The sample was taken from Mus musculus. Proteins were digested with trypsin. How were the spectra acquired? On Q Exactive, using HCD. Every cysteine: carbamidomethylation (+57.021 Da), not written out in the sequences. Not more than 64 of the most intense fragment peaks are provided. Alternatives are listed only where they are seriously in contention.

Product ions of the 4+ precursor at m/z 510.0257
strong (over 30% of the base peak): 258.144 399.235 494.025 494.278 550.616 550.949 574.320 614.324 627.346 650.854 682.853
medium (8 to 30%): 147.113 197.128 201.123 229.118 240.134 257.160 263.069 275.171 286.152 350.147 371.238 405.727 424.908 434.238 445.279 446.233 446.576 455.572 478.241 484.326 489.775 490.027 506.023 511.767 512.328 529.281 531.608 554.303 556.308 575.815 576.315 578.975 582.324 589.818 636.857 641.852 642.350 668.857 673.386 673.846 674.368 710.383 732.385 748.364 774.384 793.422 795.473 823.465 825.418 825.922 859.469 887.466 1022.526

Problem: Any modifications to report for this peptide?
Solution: Yes. Modification list: oxidation on M6.

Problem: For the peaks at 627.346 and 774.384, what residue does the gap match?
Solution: The spacing of 147.038 matches methionine (M) with oxidation, whose residue mass is 147.035.

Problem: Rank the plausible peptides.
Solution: REIIDM[+15.9949]IKPDHVEGIQK - very strong

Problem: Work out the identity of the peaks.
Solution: y1 147.113, y2 275.171, y4 445.279, y5 574.320, y6 673.386, y7^2 405.727, y9 1022.526, y9^2 511.767, y10^2 575.815, b2 286.152, b3 399.235, b5 627.346, b6 774.384, b7 887.466, b10^2 614.324, b11^2 682.853, b11^3 455.572, b12^2 732.385, b13^3 531.608, b14^2 825.418, b14^3 550.616, y2-H2O 257.160, y2-NH3 258.144, y5-H2O 556.308, y7-NH3 793.422, b6-CH4SO 710.383, b7-CH4SO 823.465, b11-H2O^2 673.846, a3 371.238, a7 859.469, precursor-CH4SO^4 494.025, int. ID-CO 201.123, int. ID 229.118, int. DM[+15.9949] 263.069, int. PDH 350.147, int. KPDH 478.241, precursor-CH4SO^4+i 494.278, b14^3+i 550.949, y10^2+i 576.315, b14^2+i 825.922